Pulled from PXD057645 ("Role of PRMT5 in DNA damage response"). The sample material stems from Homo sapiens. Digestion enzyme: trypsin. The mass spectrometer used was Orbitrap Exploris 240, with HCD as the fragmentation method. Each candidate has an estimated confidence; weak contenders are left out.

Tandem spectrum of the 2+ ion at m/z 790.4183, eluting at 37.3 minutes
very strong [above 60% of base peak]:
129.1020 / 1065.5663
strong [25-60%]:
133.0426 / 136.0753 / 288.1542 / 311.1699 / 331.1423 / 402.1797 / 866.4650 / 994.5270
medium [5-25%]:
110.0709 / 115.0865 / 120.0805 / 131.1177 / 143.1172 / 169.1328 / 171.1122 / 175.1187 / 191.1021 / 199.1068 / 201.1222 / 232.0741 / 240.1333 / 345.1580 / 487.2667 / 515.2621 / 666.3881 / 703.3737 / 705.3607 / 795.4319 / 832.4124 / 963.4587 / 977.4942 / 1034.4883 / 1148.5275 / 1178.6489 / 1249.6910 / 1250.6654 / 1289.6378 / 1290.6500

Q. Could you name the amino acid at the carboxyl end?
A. Lysine (K).

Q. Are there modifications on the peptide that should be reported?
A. Yes. Modification list: carbamidomethylation on C3.

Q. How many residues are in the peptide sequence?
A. A total of 14 residues.

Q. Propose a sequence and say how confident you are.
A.
- GLC[+57.0215]AIAQAESLRYK - very high, 99%

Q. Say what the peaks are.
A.
666.3881	y5
795.4319	y6
866.4650	y7
994.5270	y8
1065.5663	y9
1178.6489	y10
1249.6910	y11
705.3607	y12^2+
171.1122	b2
331.1423	b3
402.1797	b4
515.2621	b5
129.1020	y1-18
977.4942	y8-17
143.1172	a2
487.2667	a5
201.1222	internal SL
232.0741	internal C[+57.0215]A
345.1580	internal LC[+57.0215]A
133.0426	immonium C(cam)
136.0753	immonium Y

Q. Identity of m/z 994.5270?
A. m/z 994.5270 = y8; the last 8 residues (QAESLRYK), charge 1+.

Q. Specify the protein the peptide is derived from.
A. Small ribosomal subunit protein uS3 (RPS3, P23396), residues 95 to 108.

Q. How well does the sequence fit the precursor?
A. Since the calculated m/z is 790.4167, the error works out to +2.0 ppm.